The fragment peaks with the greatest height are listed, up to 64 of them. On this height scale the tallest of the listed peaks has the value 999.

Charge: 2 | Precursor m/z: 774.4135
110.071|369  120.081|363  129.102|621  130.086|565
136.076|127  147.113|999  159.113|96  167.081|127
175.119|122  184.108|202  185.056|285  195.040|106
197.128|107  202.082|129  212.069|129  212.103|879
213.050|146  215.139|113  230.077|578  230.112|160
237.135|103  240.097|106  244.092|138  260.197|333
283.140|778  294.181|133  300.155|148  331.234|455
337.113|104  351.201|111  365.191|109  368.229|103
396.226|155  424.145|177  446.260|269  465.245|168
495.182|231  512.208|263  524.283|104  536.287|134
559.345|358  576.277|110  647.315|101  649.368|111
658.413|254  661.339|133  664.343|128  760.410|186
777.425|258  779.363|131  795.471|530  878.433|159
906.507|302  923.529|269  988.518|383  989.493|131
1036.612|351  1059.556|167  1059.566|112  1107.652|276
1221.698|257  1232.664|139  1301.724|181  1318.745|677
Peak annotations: [(147.113, "y1 +K"), (260.197, "y2 +L"), (331.234, "y3 +A"), (446.260, "y4 +D"), (559.345, "y5 +L"), (658.413, "y6 +V"), (795.471, "y7 +H"), (923.529, "y8 +Q"), (1036.612, "y9 +L"), (1107.652, "y10 +A"), (1221.698, "y11 +N"), (1318.745, "y12 +P"), (230.077, "b2 +DN"), (512.208, "b5 +PNA"), (129.102, "y1-H2O"), (130.086, "y1-NH3"), (906.507, "y8-NH3"), (1301.724, "y12-NH3"), (212.069, "b2-H2O"), (213.050, "b2-NH3"), (424.145, "b4-NH3"), (495.182, "b5-NH3"), (202.082, "a2"), (184.108, "internal-NP-CO"), (212.103, "internal-NP"), (237.135, "internal-HV"), (283.140, "internal-PNA"), (300.155, "internal-LDA"), (365.191, "internal-QHV"), (396.226, "internal-PNAL"), (465.245, "internal-HVLD"), (524.283, "internal-PNALQ"), (661.339, "internal-PNALQH"), (110.071, "Imm-H")]
Best match: DNPNALQHVLDALK
Match probability: 99%
Next best: none in contention
Theoretical neutral mass: 1546.8104 Da; Intensity explained: 72%; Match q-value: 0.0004; Order not fixed by the main ion series: D1-N2

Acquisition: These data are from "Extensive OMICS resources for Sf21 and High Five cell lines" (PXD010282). Organisms in this study: Spodoptera frugiperda and Trichoplusia ni. Sample conditions: strain: Sf21; material: cells; extract: tryptic peptides, high pH reversed-phase prefractionated; method: MaxQuant Andromeda peak list, HCD FTMS. Digestion: trypsin. Fragments with a clear isotope pattern were recalculated as singly charged ions.